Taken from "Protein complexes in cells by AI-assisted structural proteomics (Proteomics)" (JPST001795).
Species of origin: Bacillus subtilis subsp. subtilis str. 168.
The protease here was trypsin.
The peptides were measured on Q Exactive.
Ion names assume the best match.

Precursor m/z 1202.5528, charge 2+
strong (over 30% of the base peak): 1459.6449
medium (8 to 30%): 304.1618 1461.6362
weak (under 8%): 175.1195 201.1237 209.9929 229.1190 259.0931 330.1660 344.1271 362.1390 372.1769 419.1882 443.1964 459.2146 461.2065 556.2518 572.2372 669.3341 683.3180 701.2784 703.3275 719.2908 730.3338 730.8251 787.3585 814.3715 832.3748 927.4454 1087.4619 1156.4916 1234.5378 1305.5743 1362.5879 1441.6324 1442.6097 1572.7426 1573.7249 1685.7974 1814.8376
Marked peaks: 175.1195 = y_1; 304.1618 = y_2; 419.1882 = y_3; 556.2518 = y_4; 669.3341 = y_5; 1087.4619 = y_9; 1234.5378 = y_10; 1305.5743 = y_11; 1362.5879 = y_12; 1459.6449 = y_13; 730.3338 = y_13^2+; 1572.7426 = y_14; 1685.7974 = y_15; 1814.8376 = y_16; 362.1390 = b_3; 461.2065 = b_4; 719.2908 = b_6; 832.3748 = b_7; 1441.6324 = y_13-18; 1442.6097 = y_13-17; 344.1271 = b_3-18; 443.1964 = b_4-18; 572.2372 = b_5-18; 701.2784 = b_6-18; 814.3715 = b_7-18; 927.4454 = b_8-18; 201.1237 = int. TV; 229.1190 = int. VE; 259.0931 = int. EE; 330.1660 = int. TVE; 372.1769 = int. EEL
Sequence: EMTVEELLPGAFSSEDLHDER, probability 99%
Calculated monoisotopic mass: 2403.0900 Da
Precursor error: +0.4 ppm
Explained intensity: 86%
Bonds covered: 15 of 20
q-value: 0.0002
Order not fixed by the main ion series: E1-T3, S13-D16